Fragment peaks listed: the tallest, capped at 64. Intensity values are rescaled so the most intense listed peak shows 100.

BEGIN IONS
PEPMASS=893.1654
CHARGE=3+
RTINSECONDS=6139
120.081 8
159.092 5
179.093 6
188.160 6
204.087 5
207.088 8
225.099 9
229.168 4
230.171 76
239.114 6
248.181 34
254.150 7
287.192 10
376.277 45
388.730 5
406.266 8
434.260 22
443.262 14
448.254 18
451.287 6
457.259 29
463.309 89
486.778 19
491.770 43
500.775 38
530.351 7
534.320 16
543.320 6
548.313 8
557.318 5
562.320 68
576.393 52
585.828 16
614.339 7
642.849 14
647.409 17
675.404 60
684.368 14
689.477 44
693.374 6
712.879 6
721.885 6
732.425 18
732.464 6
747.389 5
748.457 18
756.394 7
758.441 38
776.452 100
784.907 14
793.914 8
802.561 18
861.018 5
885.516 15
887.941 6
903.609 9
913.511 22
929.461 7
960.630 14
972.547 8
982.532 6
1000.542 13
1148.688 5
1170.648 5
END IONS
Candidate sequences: {"[TMT6plex]-GFQLTHSLGGGTGSGMGTLLISK[TMT6plex]": 0.99}
Modifications: a TMT 6/10/11-plex tag on the N-terminus and a TMT 6/10/11-plex tag on K23
Cleavages seen: 22 of 22
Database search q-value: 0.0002
Neutral mass: 2676.474 Da
Termini: one end was not made by the enzyme
Order not fixed by the main ion series: none
Fragment assignments: 376.277 [y1 +K[TMT6plex]]; 463.309 [y2 +S]; 576.393 [y3 +I]; 689.477 [y4 +L]; 802.561 [y5 +L]; 903.609 [y6 +T]; 960.630 [y7 +G]; 1148.688 [y9 +GM]; 287.192 [b1 +[TMT6plex]-G]; 434.260 [b2 +F]; 562.320 [b3 +Q]; 675.404 [b4 +L]; 776.452 [b5 +T]; 913.511 [b6 +H]; 457.259 [b6++]; 1000.542 [b7 +S]; 500.775 [b7++]; 557.318 [b8++ +L]; 1170.648 [b9 +G]; 585.828 [b9++]; 614.339 [b10++ +G]; 642.849 [b11++ +G]; 693.374 [b12++ +T]; 721.885 [b13++ +G]; 793.914 [b15++ +SG]; 887.941 [b17++ +MG]; 758.441 [b5-H2O]; 448.254 [b6-H2O++]; 982.532 [b7-H2O]; 491.770 [b7-H2O++]; 548.313 [b8-H2O++]; 684.368 [b12-H2O++]; 712.879 [b13-H2O++]; 756.394 [b14-H2O++]; 784.907 [b15-H2O++]; 929.461 [b18-H2O++]; 406.266 [a2]; 534.320 [a3]; 647.409 [a4]; 748.457 [a5]; 885.516 [a6]; 972.547 [a7]; 207.088 [int(HS-H2O)]; 225.099 [int(HS)]; 239.114 [int(TH)]; 120.081 [immonium F]; 230.171 [tag ion]

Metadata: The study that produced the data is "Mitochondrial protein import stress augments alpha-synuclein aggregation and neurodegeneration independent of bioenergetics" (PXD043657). Sample origin: Mus musculus. Recorded for this sample: material: spinal cord, Triton X-100 insoluble fraction; extract: 0.5% Triton X-100 insoluble fraction. Peptides were generated by digestion with trypsin. Acquired on Orbitrap Fusion Lumos.